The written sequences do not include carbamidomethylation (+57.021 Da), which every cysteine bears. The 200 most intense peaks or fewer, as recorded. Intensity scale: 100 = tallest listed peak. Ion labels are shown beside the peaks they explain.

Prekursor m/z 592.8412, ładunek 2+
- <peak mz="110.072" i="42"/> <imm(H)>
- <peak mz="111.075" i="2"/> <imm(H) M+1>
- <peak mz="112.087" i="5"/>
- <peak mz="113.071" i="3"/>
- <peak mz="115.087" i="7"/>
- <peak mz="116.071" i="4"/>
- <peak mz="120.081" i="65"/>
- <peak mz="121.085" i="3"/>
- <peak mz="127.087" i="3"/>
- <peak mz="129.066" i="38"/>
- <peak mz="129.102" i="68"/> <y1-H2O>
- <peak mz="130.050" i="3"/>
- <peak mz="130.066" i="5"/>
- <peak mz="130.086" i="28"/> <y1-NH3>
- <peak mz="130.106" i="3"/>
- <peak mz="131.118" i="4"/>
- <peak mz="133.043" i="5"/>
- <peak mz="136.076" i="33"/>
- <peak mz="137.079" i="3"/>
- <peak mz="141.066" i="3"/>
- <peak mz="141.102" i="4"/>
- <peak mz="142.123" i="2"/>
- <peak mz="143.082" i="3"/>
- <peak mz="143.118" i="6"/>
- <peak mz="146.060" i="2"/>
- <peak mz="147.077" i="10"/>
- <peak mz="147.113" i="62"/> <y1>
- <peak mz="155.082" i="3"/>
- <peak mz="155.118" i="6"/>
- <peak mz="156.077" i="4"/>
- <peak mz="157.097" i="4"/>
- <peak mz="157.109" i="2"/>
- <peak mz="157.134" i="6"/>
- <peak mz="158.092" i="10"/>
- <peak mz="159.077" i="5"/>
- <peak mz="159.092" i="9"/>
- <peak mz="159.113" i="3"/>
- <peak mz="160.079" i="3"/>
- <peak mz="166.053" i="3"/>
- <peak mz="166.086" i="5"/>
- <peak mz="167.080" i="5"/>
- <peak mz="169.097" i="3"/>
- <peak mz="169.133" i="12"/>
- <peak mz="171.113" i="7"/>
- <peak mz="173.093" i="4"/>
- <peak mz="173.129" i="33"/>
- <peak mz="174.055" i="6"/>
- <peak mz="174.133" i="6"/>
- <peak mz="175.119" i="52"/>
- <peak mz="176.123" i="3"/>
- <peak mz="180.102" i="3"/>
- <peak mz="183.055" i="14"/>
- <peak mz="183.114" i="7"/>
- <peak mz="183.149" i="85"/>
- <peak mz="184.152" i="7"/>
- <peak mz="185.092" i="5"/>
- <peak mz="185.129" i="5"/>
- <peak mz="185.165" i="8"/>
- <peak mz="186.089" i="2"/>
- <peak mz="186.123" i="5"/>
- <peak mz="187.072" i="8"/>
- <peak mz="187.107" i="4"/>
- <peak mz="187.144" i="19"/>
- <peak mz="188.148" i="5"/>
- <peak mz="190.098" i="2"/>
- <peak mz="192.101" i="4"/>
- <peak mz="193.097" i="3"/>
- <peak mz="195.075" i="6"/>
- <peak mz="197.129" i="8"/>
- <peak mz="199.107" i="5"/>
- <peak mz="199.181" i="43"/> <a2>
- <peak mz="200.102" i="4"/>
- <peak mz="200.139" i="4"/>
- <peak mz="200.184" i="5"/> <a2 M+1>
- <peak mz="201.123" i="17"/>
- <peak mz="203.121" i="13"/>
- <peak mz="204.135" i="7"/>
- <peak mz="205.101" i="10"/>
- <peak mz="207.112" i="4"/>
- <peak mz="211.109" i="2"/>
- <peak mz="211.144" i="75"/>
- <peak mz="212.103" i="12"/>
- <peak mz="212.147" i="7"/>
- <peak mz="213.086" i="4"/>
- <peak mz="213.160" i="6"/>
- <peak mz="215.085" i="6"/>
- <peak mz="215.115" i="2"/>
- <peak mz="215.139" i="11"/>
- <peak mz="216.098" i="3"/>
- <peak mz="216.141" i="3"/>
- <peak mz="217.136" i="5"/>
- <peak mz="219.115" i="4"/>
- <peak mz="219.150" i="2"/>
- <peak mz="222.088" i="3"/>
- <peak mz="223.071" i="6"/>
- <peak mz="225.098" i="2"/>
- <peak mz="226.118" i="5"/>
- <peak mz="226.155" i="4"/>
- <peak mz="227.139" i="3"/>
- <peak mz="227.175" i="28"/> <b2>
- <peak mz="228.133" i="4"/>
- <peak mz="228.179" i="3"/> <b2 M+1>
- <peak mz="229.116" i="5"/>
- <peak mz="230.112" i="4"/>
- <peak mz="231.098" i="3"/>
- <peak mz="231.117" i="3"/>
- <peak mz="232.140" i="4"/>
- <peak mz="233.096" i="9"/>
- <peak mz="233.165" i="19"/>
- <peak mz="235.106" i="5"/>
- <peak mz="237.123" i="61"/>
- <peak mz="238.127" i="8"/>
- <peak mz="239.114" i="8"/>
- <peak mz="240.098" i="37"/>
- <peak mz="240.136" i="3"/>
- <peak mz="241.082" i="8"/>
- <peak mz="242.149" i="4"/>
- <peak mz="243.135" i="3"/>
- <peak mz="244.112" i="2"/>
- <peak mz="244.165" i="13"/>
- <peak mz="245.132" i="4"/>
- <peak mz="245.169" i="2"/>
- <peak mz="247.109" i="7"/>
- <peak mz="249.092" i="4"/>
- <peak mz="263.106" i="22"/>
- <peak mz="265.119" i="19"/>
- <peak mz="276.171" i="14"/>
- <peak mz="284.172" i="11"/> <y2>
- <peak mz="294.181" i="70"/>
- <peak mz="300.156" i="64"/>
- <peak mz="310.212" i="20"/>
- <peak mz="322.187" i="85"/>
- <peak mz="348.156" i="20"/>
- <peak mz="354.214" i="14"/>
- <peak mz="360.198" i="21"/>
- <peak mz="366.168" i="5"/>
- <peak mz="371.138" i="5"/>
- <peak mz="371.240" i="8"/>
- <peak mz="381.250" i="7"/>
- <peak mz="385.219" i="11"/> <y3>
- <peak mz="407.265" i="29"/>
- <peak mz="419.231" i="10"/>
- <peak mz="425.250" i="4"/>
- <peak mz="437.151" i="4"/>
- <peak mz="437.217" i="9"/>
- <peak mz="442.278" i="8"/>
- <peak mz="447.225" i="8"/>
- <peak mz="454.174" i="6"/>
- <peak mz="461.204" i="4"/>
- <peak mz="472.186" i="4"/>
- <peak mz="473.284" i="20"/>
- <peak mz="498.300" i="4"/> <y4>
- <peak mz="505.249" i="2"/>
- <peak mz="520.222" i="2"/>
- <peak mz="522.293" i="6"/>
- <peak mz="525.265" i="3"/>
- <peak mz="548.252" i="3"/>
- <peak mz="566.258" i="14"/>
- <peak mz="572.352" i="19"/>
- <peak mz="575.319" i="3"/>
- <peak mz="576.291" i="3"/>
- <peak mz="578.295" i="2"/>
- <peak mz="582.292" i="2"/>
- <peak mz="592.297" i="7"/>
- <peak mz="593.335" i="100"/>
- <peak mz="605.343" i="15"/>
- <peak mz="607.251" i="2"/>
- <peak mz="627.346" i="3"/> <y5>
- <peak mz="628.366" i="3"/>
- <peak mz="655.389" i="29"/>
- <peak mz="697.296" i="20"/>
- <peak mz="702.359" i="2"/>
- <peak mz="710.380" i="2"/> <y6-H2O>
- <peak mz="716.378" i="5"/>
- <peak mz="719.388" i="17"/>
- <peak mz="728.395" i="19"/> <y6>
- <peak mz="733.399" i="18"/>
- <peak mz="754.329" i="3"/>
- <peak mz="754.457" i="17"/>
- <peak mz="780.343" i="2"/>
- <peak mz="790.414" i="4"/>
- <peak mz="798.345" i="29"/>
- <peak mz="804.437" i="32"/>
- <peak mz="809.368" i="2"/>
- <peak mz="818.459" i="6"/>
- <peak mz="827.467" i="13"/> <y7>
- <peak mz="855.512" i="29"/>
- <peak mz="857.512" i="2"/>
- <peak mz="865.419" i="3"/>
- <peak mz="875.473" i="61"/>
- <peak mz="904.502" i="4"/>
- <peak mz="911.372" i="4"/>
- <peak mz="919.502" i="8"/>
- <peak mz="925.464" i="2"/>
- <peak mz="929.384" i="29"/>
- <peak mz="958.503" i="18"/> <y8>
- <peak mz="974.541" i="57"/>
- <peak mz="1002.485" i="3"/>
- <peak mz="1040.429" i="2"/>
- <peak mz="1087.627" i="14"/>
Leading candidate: LLMVTEITHK (90%)
PTMs: none
Formula: C53H93N13O15S
Theoretical neutral mass: 1183.6635 Da
Precursor mass error: +3.7 ppm
Matched intensity: 14%
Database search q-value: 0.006
Neutral mass: 1183.668 Da

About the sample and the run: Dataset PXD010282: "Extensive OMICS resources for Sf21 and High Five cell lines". Organisms in this study: Spodoptera frugiperda and Trichoplusia ni. The proteins were cleaved with trypsin. The software merged each recognised isotope cluster into one peak at charge 1.